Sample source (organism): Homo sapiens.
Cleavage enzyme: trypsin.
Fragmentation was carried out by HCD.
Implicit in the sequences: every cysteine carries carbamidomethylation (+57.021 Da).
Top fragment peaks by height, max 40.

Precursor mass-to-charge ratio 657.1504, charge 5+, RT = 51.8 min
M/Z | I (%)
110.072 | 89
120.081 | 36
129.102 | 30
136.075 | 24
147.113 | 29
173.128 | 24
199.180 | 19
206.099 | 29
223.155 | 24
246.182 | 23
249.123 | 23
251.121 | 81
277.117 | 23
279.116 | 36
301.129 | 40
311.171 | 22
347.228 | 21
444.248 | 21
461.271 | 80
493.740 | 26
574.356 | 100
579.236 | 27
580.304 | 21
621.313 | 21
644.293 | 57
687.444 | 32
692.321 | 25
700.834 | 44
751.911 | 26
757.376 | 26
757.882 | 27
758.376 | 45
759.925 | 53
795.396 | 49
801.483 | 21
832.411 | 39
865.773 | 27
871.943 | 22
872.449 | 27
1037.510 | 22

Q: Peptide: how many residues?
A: Peptide length = 27 residues.

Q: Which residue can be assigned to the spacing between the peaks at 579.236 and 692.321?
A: The residue mass of leucine or isoleucine (L/I) is 113.084, which matches the gap of 113.085.

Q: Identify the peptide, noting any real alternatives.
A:
1. MFYHISLEHEILLHPRYFGPNLLNTVK | firm

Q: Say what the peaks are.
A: 110.07 immonium H, 120.08 immonium F, 129.10 y1-H2O, 136.08 immonium Y, 147.11 y1, 246.18 y2, 251.12 a2, 279.12 b2, 301.13 internal-YH, 347.23 y3, 444.25 y4-NH3, 461.27 y4, 574.36 y5, 579.24 b4, 621.31 internal-PRYFG, 644.29 b10²⁺, 687.44 y6, 692.32 b5, 700.83 b11²⁺, 757.38 b12²⁺, 757.88 b12²⁺+i, 758.38 b12²⁺+2i, 759.93 y13²⁺, 795.40 b19³⁺, 801.48 y7, 865.77 b21³⁺

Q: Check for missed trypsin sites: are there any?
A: 1, after R16.

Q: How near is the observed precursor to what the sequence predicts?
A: Calculated m/z 657.1517 implies an error of -1.9 ppm.

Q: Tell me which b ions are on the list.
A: b2, b4, b5, b10, b11, b12, b19 and b21.

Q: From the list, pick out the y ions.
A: y1, y2, y3, y4, y5, y6, y7 and y13.